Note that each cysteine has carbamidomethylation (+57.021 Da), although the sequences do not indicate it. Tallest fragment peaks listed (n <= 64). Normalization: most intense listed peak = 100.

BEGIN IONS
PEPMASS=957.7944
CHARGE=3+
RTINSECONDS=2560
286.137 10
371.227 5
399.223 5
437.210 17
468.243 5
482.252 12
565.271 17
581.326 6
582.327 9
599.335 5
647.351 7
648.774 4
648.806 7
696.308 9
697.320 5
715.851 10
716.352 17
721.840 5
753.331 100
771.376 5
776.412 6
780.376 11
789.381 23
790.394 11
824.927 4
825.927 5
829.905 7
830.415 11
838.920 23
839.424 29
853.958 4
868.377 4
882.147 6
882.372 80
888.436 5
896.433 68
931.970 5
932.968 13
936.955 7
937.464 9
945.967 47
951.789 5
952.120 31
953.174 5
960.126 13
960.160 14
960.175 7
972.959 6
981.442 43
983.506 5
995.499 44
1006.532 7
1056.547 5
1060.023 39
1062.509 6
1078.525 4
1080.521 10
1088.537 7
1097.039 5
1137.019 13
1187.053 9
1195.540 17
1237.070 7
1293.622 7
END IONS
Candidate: EGVITVEEAKGTDTFVDVVEGMQFDR
Reliability: high, 99%
Runners-up: none
PTMs: none; Error: -1.1 ppm; Share of listed intensity explained: 80%; Bond coverage: 14 of 25; Precursor neutral mass: 2870.361 Da
Fragment ions: {"b3": 286.137, "a4": 371.227, "b4": 399.223, "y3": 437.210, "b5-H2O": 482.252, "y4": 565.271, "b6-H2O": 581.326, "b6": 599.335, "y5": 696.308, "b14^2+": 715.851, "b14^2+ 13C": 716.352, "y6": 753.331, "b15-H2O^2+": 780.376, "b15^2+": 789.381, "b16-H2O^2+": 829.905, "b16-NH3^2+": 830.415, "b16^2+": 838.920, "b8-H2O": 839.424, "y7": 882.372, "b17^2+": 896.433, "b18-H2O^2+": 936.955, "b18-NH3^2+": 937.464, "b18^2+": 945.967, "p-H2O^3+": 951.789, "p-NH3^3+": 952.120, "y8": 981.442, "b19^2+": 995.499, "b10": 1056.547, "b20^2+": 1060.023, "y9-H2O": 1062.509, "y9": 1080.521, "b21^2+": 1088.537, "y20^2+": 1137.019, "y10": 1195.540, "y22^2+": 1237.070, "y23^2+": 1293.622}

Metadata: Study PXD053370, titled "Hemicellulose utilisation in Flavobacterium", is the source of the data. This sample is of Flavobacterium sp. F52 origin. The sample: material: whole cells; medium: minimal A medium with glucose. Proteolysis: trypsin. The instrument was Orbitrap Fusion.